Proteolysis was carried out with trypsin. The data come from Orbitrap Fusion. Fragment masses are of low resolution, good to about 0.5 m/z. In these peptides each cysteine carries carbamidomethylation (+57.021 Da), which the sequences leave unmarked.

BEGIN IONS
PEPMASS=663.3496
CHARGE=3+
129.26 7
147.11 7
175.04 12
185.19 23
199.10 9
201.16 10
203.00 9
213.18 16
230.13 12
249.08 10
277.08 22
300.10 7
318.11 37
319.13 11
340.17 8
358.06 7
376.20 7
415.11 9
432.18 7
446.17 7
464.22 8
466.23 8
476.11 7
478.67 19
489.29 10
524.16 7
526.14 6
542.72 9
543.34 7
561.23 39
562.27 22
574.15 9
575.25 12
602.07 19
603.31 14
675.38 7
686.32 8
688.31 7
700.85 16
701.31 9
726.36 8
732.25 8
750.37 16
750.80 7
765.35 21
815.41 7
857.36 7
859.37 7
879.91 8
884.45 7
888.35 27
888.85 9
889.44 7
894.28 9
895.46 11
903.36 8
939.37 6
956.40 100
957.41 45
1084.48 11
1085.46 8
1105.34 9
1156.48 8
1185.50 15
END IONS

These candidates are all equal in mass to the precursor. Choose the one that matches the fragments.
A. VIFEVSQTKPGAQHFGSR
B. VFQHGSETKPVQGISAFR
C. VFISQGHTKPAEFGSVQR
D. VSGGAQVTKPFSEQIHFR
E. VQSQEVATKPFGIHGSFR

Candidate A: VIFEVSQTKPGAQHFGSR. Ion matches (b and y): 16 for A, 2 for B, 5 for C, 5 for D and 3 for E.

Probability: 99%
Ions assigned:
mz,ion
175.04,y1
185.19,a2
213.18,b2
319.13,y3
466.23,y4
478.67,y9 2+
489.29,b4
542.72,y10 2+
675.38,b6
700.85,y13 2+
750.37,y14 2+
859.37,y8
888.35,y16 2+
939.37,y9-NH3
956.40,y9
957.41,y9 iso1
1084.48,y10
1085.46,y10 iso1
1185.50,y11